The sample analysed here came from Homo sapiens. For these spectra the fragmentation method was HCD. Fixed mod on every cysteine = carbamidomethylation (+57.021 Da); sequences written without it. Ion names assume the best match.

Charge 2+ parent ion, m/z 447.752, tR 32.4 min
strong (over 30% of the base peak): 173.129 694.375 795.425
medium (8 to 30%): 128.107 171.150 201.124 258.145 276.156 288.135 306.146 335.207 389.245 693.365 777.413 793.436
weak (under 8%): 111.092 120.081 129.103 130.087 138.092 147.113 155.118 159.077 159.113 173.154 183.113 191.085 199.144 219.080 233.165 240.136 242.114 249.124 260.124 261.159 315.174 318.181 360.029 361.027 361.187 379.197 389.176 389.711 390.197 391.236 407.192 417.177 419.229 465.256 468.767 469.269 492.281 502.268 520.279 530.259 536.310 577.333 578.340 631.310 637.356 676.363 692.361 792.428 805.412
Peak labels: 120.081 immonium F | 129.103 y_1-H2O | 130.087 y_1-NH3 | 147.113 y_1 | 159.077 internal TG | 173.129 a_2 | 183.113 b_2-H2O | 201.124 b_2 | 233.165 internal FI-CO | 240.136 b_3-H2O | 242.114 internal TGT-H2O | 249.124 internal TF | 258.145 b_3 | 260.124 internal TGT | 261.159 internal FI | 276.156 y_2 | 288.135 internal GTF-H2O | 306.146 internal GTF | 407.192 internal TGTF | 419.229 internal GTFI | 536.310 y_4 | 637.356 y_5 | 676.363 y_6-H2O | 694.375 y_6 | 777.413 y_7-H2O | 795.425 y_7
Interpretation: VTGTFIEK
Match confidence: almost certain
Chemical formula: C41H67N9O13; Intensity explained: 66%; Bond coverage: 6 of 7